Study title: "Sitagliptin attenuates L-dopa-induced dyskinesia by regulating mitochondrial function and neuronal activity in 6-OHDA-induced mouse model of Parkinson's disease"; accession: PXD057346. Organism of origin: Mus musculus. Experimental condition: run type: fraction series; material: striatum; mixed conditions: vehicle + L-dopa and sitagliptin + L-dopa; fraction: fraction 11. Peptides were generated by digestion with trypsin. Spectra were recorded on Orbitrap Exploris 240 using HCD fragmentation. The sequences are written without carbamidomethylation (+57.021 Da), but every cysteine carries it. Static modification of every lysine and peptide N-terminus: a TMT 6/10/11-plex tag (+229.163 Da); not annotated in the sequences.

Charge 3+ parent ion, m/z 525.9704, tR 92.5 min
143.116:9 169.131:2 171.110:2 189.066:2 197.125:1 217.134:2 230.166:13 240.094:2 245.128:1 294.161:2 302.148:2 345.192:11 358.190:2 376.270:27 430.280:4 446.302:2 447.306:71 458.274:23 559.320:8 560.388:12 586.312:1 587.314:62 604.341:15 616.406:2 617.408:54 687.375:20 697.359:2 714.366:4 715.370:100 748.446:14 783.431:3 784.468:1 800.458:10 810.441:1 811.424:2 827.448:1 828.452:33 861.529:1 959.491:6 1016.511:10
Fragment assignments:
376.270  y1 +K
447.306  y2 +A
560.388  y3 +I
617.408  y4 +G
748.446  y5 +M
861.529  y6 +L
345.192  b1 +D
458.274  b2 +L
587.314  b3 +E
715.370  b4 +Q
828.452  b5 +L
959.491  b6 +M
1016.511  b7 +G
697.359  b4-18
810.441  b5-18
811.424  b5-17
430.280  a2
559.320  a3
687.375  a4
800.458  a5
143.116  internal GI-28
171.110  internal GI
189.066  internal MG
217.134  internal LM-28
245.128  internal LM
302.148  internal LMG
230.166  whole tag
ID: DLEQLMGIAK
Estimated confidence: 99%
Next best: -
Mods: only the fixed ones | Formula: C64[13C]8H124N14[15N]2O20S | Calculated monoisotopic mass: 1574.9108 Da | Precursor error: -13.6 ppm | Share of listed intensity explained: 93% | Cleavages seen: 9 of 9 | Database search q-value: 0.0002 | Neutral mass: 1574.889 Da | Order taken from the database: none